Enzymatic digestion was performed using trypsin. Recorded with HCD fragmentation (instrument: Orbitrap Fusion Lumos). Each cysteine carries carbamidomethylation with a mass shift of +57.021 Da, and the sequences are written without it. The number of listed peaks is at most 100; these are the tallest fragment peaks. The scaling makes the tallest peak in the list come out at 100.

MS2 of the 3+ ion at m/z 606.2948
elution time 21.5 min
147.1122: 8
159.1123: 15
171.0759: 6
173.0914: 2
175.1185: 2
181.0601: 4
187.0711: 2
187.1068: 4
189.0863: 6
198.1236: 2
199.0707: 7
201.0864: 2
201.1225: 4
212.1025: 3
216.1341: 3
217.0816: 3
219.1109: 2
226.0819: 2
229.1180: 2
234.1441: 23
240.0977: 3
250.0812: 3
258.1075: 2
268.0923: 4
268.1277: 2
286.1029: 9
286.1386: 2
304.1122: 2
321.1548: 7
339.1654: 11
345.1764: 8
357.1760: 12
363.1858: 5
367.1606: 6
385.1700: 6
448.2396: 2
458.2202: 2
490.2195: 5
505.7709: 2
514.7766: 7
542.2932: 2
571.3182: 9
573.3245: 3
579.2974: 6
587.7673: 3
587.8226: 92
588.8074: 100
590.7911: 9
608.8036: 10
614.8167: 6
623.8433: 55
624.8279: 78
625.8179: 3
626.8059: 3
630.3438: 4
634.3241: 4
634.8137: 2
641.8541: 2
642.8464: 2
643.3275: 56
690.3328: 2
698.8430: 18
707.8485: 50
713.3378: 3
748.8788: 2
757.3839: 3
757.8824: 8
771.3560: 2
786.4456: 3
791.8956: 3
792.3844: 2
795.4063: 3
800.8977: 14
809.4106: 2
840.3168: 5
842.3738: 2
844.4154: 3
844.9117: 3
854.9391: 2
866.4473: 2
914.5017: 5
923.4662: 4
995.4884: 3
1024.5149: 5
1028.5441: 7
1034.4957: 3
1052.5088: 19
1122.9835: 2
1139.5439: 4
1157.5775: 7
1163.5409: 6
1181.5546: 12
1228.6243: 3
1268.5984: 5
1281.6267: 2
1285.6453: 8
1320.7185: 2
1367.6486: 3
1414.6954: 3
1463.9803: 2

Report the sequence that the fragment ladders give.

Since the precursor at m/z 606.2948 has charge 3+, its neutral mass is 1815.863 Da.

With water plus a proton (19.018) as the starting point, the y ladder from the C-terminus reads:
y1 147.1122: +128.0944 = K
y2 234.1441: +87.0319 = S
y3 363.1858: +129.0417 = E
y5 573.3245: +210.1387 = possibly L/I + P (order not shown)
y6 630.3438: +57.0193 = G
y7 786.4456: +156.1018 = R
y8 914.5017: +128.0561 = Q
y9 1028.5441: +114.0424 = N
y10 1157.5775: +129.0334 = E
y11 1228.6243: +71.0468 = A
y12 1285.6453: +57.0210 = G
y13 1414.6954: +129.0501 = E
Remainder from the last y ion to MH+: 402.17 = an unassigned stretch

b series, read from the N-terminus, beginning at a proton (1.007):
b2 217.0816: +216.0743 = possibly D + T, or E + S (order not shown)
b3 304.1122: +87.0306 = S

Between the cleavages of b 304.1122 and y 1414.6954, by the precursor mass: 99.07 = V

Partial sequence: <216.0743>SVEGAENQRG<210.1387>ESK.

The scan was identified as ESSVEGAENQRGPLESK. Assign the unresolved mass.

Gap 216.0743 -> ES (216.075)
Gap 210.1387 -> PL (210.137)
The whole peptide comes to 1815.860 Da, against 1815.863 measured.

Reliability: confident
Labelled peaks:
643.3275: y12++
707.8485: y13++
234.1441: y2
698.8430: y13-H2O++
800.8977: y15++
357.1760: internal VEGA
286.1029: b3-H2O
345.1764: y3-H2O
147.1122: y1
1285.6453: y12
1028.5441: y9
514.7766: y9++
1157.5775: y10
199.0707: b2-H2O
579.2974: y10++
189.0863: a2
385.1700: b4-H2O
614.8167: y11++
914.5017: y8
363.1858: y3
634.3241: y12-H2O++
630.3438: y6
844.9117: y16++ isotope
217.0816: b2
1228.6243: y11
240.0977: internal EGA-H2O
757.3839: y14++
216.1341: y2-H2O
791.8956: y15-H2O++
1414.6954: y13
844.4154: y16++
573.3245: y5
786.4456: y7
304.1122: b3
258.1075: internal EGA
505.7709: y9-H2O++
634.8137: y12-NH3++
268.1277: internal VEG-H2O
792.3844: y15-NH3++
286.1386: internal VEG
173.0914: y3-H2O++